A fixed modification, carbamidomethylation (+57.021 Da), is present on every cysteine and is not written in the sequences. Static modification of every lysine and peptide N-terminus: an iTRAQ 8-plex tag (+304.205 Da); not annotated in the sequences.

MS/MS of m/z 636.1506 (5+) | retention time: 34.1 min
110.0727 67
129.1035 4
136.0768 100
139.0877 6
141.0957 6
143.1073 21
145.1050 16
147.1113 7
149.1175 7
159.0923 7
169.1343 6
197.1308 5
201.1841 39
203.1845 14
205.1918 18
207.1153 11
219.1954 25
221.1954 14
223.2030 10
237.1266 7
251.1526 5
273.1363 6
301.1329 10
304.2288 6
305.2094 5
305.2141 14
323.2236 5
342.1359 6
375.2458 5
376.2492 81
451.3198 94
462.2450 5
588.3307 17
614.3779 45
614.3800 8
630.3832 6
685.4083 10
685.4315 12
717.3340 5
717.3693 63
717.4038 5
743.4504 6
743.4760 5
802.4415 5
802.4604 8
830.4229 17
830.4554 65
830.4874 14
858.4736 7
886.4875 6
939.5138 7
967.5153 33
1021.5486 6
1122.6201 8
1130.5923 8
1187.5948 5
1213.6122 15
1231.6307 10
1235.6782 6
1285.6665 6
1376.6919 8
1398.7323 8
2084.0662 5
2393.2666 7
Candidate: APDELHYTYLDTFGRPVIVAYK
Probability correct: 0.99
Modified residues: only the fixed ones
Chemical formula: C135[13C]14H226N34[15N]2O40
Bonds covered: 12 of 21
Protein match: Dolichyl-diphosphooligosaccharide--protein glycosyltransferase subunit 1 (RPN1, A0ABI7X044)
Measured neutral mass: 3175.717 Da
Explained peaks: 451.32 y1; 614.38 y2; 685.41 y3; 376.25 b1; 588.33 b3; 717.37 b4; 830.46 b5; 967.52 b6; 1130.59 b7; 1231.63 b8; 2084.07 b15; 2393.27 b18; 1213.61 b8-18; 1376.69 b9-18; 802.46 a5; 169.13 int(PV-28); 197.13 int(PV); 251.15 int(LH); 462.25 int(TFGR); 110.07 H immonium; 136.08 Y immonium; 305.21 intact tag

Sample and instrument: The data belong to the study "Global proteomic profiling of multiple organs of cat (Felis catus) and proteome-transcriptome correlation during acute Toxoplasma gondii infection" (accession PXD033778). Sample from Felis catus. Recorded for this sample: time: 7 days post-infection. Digestion: trypsin. Mass spectrometer: TripleTOF 5600.